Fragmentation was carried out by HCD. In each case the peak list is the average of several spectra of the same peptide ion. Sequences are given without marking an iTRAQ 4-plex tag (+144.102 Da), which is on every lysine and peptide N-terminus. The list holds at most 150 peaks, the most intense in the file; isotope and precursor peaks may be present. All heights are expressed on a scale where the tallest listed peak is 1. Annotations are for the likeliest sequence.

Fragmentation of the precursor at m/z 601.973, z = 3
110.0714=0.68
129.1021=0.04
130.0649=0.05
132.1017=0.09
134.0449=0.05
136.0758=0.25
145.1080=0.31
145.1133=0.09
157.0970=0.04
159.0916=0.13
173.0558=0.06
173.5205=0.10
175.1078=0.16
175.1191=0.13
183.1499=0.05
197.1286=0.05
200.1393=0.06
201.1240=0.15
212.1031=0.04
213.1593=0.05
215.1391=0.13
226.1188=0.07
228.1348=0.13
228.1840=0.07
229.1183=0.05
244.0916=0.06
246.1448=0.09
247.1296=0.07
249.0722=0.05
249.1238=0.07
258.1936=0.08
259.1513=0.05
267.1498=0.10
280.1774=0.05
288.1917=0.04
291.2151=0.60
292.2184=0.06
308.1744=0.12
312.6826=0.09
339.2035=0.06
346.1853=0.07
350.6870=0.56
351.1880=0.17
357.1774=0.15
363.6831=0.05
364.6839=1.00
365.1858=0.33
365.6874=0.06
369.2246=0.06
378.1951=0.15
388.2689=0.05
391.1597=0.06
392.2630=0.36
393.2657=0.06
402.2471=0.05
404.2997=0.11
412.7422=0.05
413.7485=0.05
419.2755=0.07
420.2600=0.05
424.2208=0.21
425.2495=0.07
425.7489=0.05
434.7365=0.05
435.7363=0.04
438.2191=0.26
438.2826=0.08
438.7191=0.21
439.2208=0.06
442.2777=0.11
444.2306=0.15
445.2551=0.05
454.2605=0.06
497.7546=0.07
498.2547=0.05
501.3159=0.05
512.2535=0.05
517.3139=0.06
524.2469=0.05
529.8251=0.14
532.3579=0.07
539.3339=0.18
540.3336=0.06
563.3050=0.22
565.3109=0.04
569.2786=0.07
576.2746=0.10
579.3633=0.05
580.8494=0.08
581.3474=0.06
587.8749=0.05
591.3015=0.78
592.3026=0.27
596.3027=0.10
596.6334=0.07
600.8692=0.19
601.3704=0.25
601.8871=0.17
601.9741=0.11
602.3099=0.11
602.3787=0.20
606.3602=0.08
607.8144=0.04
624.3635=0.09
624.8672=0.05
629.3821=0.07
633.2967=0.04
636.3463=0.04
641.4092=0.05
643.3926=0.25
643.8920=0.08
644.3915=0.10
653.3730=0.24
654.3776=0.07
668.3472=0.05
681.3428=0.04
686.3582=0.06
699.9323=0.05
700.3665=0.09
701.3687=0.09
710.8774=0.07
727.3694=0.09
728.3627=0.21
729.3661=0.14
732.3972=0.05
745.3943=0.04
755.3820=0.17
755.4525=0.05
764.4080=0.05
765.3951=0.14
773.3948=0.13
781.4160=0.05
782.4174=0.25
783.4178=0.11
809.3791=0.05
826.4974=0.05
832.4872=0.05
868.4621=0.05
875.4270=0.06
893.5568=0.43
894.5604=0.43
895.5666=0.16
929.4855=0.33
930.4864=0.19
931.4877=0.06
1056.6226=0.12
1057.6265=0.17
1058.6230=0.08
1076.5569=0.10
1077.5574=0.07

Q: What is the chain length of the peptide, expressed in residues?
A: Residues: 12.

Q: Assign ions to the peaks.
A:
y1 291.2151
y2 392.2630
y3 539.3339
y4 653.3730
y5 782.4174
y6 929.4855
y7 1076.5569
y11 2+ 773.3948
b1 259.1513
b3 444.2306
b4 591.3015
b5 728.3627
b5 2+ 364.6839
b6 875.4270
b6 2+ 438.2191
b8 2+ 576.2746
b9 2+ 633.2967
y4-NH3 636.3463
y5-H2O 764.4080
y5-NH3 765.3951
a4 563.3050
a5 700.3665
precursor-NH3 3+ 596.3027
precursor 3+ 601.9741
EN internal 244.0916
FT internal 249.1238
FEN internal 391.1597
imm. H 110.0714
intact tag 145.1080
y1 iso1 292.2184
b5 2+ iso1 365.1858
b5 2+ iso2 365.6874
y2 iso1 393.2657
b6 2+ iso1 438.7191
b6 2+ iso2 439.2208
y3 iso1 540.3336
b4 iso1 592.3026
precursor-NH3 3+ iso1 596.6334
precursor 3+ iso1 602.3099
y4 iso1 654.3776
a5 iso1 701.3687
b5 iso1 729.3661
y5 iso1 783.4178
y6 iso1 930.4864
y6 iso2 931.4877
y7 iso1 1077.5574

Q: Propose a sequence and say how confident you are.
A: NQGFHFFENFTK
Match probability: 99%

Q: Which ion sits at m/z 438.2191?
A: The m/z 438.2191 peak is b6 2+, meaning the first 6 residues (NQGFHF), charge 2+.

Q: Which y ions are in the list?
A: y1, y2, y3, y4, y5, y6, y7 and y11.